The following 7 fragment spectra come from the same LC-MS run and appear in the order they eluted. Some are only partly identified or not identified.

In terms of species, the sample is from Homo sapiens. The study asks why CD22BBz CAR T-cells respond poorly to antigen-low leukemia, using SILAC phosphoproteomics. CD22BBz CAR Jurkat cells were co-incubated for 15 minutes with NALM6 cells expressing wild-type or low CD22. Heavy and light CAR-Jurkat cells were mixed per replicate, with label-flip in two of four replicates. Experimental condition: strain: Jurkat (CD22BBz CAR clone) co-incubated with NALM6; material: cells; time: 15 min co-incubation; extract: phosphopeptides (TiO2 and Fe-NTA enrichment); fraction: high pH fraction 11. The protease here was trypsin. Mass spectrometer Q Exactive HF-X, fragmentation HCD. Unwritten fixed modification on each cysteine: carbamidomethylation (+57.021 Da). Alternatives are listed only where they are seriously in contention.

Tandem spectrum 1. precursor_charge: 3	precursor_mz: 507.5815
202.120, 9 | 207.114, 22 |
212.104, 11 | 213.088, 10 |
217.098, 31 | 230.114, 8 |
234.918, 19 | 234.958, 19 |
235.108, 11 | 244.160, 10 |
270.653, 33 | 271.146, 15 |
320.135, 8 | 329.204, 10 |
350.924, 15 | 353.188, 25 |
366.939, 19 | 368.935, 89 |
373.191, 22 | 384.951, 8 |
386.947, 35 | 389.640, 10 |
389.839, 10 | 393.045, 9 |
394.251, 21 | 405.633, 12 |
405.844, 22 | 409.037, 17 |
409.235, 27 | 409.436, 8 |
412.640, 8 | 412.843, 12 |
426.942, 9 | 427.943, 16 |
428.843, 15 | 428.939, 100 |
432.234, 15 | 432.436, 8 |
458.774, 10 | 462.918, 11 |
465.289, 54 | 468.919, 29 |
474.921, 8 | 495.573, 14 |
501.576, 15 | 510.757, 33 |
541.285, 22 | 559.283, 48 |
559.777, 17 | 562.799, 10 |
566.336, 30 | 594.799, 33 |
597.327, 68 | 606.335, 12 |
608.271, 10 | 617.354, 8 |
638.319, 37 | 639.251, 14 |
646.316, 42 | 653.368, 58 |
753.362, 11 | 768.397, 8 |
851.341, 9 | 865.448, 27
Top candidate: QTPR(+6)S(ph)PDSTANVR(+6) - 98%
Formula: C45[13C]12H98N21O25P
Cleavages seen: 7 of 12
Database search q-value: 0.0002
Ion assignments:
- 597.327: y11-H3PO4++
- 653.368: y6
- 465.289: y4
- 646.316: y11++
- 566.336: y5
- 865.448: y8
- 394.251: y3
- 501.576: precursor-H2O+++
- 212.104: b2-H2O
- 213.088: b2-NH3
- 851.341: b7-NH3
- 202.120: a2
- 768.397: y7
- 320.135: b5-NH3++
- 474.921: precursor-H3PO4+++
- 230.114: b2

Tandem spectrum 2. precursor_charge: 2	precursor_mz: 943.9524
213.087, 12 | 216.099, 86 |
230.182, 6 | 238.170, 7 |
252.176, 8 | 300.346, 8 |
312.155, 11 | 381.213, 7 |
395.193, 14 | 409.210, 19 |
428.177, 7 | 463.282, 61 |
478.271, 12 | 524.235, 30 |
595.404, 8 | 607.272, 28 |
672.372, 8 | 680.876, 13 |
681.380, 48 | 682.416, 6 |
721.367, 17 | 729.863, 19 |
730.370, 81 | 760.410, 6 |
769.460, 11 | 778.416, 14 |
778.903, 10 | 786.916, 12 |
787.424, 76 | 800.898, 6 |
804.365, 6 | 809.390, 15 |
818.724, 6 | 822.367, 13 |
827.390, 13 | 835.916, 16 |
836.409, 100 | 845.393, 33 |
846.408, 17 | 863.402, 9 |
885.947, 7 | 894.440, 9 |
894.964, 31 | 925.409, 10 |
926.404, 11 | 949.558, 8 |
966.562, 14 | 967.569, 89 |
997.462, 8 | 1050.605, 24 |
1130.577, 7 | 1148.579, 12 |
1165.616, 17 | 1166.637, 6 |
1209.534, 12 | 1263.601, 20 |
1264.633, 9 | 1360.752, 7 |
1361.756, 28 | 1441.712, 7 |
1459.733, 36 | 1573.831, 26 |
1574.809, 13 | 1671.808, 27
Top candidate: SQPDPVDT(ph)PTSSK(+4)PQSK(+4) - 98%
Formula: C75H116[2H]8N21O33P
Cleavages seen: 9 of 16
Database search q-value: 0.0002
Ion assignments:
- 836.409: y15++
- 967.569: y9
- 216.099: b2
- 730.370: y13++
- 787.424: y15-H3PO4++
- 463.282: y4
- 681.380: y13-H3PO4++
- 1459.733: y13
- 894.964: precursor-H3PO4++
- 524.235: internal-PDPVD
- 1361.756: y13-H3PO4
- 607.272: b6-NH3
- 1671.808: y15
- 1573.831: y15-H3PO4
- 1050.605: y10-H3PO4
- 1263.601: y11
- 409.210: internal-PDPV
- 721.367: y13-H2O++
- 822.367: b8-H3PO4
- 1148.579: y10
- 213.087: internal-PD
- 312.155: internal-DPV
- 769.460: y7
- 595.404: y5
- 949.558: y9-H2O
- 428.177: b4
- 1130.577: y10-H2O
- 238.170: y2
- 1441.712: y13-H2O
- 230.182: internal-K(+4)P

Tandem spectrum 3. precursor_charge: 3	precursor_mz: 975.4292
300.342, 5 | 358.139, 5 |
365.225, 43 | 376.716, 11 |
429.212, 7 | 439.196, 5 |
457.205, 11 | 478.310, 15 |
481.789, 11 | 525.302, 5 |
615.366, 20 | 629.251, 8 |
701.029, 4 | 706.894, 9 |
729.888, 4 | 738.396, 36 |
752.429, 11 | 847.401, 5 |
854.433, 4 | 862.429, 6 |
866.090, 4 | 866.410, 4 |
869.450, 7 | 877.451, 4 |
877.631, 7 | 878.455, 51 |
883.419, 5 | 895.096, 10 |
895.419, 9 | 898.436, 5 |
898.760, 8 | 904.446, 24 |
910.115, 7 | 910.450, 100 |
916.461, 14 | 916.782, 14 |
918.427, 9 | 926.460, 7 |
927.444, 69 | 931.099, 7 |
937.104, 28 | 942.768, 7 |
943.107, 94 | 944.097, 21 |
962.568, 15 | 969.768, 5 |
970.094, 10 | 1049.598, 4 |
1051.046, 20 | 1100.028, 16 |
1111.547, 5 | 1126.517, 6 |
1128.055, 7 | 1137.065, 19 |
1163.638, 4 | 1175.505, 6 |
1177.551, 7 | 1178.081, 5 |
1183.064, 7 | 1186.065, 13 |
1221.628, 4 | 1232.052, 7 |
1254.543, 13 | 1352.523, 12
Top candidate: SGSGS(ph)VGNGSSR(+6)YS(ph)PSQNSPIHHIPSR(+6) - 30% or SGS(ph)GSVGNGSSR(+6)YS(ph)PSQNSPIHHIPSR(+6) - 20% or S(ph)GSGSVGNGSSR(+6)YS(ph)PSQNSPIHHIPSR(+6) - 15%
Ion assignments (first sequence):
- 365.225: y3
- 738.396: y13++
- 615.366: y5
- 1051.046: y19-H3PO4++
- 1100.028: y19++
- 962.568: y8
- 478.310: y4
- 481.789: y8++
- 376.716: y6++
- 457.205: b6-H3PO4
- 752.429: y6
- 970.094: precursor-NH3+++ M+1
- 942.768: precursor-H3PO4+++
- 525.302: y9++
- 358.139: b5-H3PO4
- 969.768: precursor-NH3+++
- 1163.638: y10
- 1049.598: y9
- 729.888: y13-NH3++
- 854.433: y15-H3PO4++

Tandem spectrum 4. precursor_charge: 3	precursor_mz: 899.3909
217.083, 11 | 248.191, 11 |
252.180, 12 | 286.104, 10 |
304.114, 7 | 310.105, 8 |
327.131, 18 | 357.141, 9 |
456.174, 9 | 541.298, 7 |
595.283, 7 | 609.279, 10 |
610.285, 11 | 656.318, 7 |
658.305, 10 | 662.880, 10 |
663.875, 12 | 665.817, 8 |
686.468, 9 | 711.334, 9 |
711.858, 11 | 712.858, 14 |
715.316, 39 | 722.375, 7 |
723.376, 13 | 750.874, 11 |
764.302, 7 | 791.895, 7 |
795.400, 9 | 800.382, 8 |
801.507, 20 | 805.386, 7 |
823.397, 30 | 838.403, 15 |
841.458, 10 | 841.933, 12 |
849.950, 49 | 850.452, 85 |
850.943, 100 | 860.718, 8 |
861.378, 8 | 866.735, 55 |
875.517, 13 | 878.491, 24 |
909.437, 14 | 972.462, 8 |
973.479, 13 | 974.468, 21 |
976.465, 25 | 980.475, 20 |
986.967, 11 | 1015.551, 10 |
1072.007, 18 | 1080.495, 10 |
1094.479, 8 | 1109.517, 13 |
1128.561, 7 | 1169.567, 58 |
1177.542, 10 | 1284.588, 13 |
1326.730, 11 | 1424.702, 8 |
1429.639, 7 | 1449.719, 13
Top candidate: S(ph)QEEPK(+4)DTFEHDPSESIDEFNK(+4) - 90%
Formula: C111H155[2H]8N28O48P
Cleavages seen: 6 of 21
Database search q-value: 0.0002
Ion assignments:
- 1169.567: y10
- 866.735: precursor-H3PO4+++
- 715.316: b12-H3PO4++
- 1072.007: y18++
- 327.131: b3-H3PO4
- 1284.588: y11
- 286.104: internal-SES-H2O
- 1177.542: b10-H3PO4
- 711.334: y12++
- 456.174: b4-H3PO4
- 800.382: b7-H3PO4
- 541.298: y4
- 304.114: internal-SES
- 764.302: b12++
- 656.318: y5
- 1429.639: b12-H3PO4

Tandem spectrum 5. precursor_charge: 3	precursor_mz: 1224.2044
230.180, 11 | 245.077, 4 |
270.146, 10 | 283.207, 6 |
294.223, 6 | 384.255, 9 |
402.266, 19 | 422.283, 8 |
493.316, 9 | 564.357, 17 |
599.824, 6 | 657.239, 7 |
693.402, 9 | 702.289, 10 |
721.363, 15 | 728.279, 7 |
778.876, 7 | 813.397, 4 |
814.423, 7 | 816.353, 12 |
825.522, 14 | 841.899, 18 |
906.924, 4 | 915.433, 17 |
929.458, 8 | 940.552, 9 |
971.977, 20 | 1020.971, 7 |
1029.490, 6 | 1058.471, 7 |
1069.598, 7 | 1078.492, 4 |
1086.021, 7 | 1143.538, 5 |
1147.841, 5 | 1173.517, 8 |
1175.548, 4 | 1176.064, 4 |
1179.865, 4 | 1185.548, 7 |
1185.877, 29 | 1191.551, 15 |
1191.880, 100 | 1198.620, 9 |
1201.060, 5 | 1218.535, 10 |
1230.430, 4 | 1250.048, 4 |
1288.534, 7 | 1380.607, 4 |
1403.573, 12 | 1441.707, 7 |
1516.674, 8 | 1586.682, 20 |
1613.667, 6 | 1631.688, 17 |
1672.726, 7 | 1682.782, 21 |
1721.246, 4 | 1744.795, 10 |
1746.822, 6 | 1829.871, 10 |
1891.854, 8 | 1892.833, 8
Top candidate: unknown

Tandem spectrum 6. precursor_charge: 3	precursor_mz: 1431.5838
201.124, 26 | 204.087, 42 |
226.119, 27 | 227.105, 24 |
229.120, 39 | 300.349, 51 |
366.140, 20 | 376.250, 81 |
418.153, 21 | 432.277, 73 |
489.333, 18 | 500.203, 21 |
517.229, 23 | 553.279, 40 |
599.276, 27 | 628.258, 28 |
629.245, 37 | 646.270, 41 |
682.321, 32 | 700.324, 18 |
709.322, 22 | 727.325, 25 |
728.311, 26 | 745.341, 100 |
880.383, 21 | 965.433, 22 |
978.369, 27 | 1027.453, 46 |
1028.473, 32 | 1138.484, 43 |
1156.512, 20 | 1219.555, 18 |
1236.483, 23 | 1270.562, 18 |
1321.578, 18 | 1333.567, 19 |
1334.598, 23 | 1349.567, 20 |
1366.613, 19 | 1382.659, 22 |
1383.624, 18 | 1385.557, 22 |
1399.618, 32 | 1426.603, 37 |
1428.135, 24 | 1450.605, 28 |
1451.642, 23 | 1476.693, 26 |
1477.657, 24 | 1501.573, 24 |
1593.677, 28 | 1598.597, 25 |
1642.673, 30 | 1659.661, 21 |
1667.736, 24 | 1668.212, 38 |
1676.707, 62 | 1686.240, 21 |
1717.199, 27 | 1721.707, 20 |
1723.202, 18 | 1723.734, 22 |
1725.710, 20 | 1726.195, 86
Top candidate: VESSENVPS(ph)PTHPPVVINAADDDEDDDDQFS(ph)EEGDETK(+4) - 85%
Formula: C170H252[2H]4N44O82P2
Cleavages seen: 9 of 37
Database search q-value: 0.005
Ion assignments:
- 745.341: b7
- 1726.195: y30++
- 1027.453: y9-H3PO4
- 646.270: b6
- 553.279: y5
- 229.120: b2
- 629.245: b6-NH3
- 682.321: y6
- 1642.673: y29++
- 1593.677: y29-H3PO4++
- 628.258: b6-H2O
- 978.369: y8
- 728.311: b7-NH3
- 201.124: a2
- 1598.597: y13
- 727.325: b7-H2O
- 1236.483: y10-NH3
- 1385.557: y12-H3PO4
- 880.383: y8-H3PO4
- 1725.710: y31-H3PO4++
- 1270.562: y11-H3PO4

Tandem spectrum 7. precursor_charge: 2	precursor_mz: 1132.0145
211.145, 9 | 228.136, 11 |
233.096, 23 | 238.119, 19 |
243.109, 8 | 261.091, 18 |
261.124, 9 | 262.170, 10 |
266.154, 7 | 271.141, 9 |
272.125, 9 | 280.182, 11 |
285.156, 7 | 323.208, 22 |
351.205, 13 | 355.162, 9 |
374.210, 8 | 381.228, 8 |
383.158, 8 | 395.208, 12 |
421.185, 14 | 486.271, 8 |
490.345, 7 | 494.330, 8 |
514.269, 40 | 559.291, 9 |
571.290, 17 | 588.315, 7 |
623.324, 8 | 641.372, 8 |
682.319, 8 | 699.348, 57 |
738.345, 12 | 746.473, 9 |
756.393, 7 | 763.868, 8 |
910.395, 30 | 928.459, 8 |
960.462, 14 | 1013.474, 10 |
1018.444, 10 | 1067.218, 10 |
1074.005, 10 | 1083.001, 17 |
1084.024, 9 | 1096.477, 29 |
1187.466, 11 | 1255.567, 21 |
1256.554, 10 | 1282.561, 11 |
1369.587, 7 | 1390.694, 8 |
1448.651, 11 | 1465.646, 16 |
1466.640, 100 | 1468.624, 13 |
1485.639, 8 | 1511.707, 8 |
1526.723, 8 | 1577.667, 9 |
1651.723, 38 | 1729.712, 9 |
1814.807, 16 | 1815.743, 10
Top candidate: INPYMSS(ph)PCHIEM(ox)ILTEK(+4) - 35% or INPYMS(ph)SPCHIEM(ox)ILTEK(+4) - 25%
Ion assignments (first sequence):
- 1083.001: precursor-H3PO4++
- 280.182: y2
- 1282.561: b11-H3PO4
- 228.136: b2
- 262.170: y2-H2O
- 1018.444: y16++
- 381.228: y3
- 1390.694: y11